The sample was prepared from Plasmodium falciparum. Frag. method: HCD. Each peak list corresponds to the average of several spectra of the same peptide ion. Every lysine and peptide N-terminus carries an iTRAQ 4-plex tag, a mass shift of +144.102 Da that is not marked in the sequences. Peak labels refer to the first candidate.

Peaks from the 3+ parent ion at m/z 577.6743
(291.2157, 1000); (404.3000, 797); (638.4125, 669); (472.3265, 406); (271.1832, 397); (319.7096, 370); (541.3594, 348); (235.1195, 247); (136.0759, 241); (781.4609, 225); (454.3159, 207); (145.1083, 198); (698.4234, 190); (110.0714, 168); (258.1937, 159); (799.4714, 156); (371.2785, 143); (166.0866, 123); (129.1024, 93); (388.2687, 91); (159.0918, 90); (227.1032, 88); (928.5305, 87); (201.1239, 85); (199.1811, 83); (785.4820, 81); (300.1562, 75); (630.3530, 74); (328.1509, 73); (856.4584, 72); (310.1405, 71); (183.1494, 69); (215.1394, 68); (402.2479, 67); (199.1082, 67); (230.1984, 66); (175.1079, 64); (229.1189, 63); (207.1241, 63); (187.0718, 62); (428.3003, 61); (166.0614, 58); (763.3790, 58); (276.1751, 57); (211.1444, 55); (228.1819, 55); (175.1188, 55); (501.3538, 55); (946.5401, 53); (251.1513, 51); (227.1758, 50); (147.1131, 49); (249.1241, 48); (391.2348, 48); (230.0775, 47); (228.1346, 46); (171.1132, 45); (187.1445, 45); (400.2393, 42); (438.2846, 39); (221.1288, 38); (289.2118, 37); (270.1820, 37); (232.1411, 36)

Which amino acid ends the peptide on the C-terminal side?
Lysine, i.e. K.

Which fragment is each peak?
| m/z | ion |
|---|---|
| 291.2157 | y1 +K |
| 404.3000 | y2 +L |
| 541.3594 | y3 +H |
| 271.1832 | y3(2+) |
| 638.4125 | y4 +P |
| 319.7096 | y4(2+) |
| 785.4820 | y5 +F |
| 630.3530 | y9(2+) |
| 258.1937 | b1 +L |
| 371.2785 | b2 +I |
| 472.3265 | b3 +T |
| 698.4234 | b5 +PE |
| 799.4714 | b6 +T |
| 946.5401 | b7 +F |
| 454.3159 | b3-18 |
| 781.4609 | b6-18 |
| 928.5305 | b7-18 |
| 230.1984 | a1 |
| 171.1132 | int TP-28 |
| 187.1445 | int IT-28 |
| 199.1082 | int TP |
| 207.1241 | int PH-28 |
| 215.1394 | int IT |
| 221.1288 | int TF-28 |
| 227.1032 | int PE |
| 235.1195 | int PH |
| 249.1241 | int TF |
| 251.1513 | int HL |
| 310.1405 | int TPE-18 |
| 328.1509 | int TPE |
| 110.0714 | immonium H |
| 145.1083 | tag ion |

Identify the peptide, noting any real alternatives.
#1 LITPETFFPHLK (99%)

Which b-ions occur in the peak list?
b1, b2, b3, b5, b6 and b7.

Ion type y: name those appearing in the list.
y1, y2, y3, y4, y5 and y9.

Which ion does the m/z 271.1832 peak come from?
At m/z 271.1832 the ion is y3(2+), which denotes the last 3 residues (HLK), charge 2+.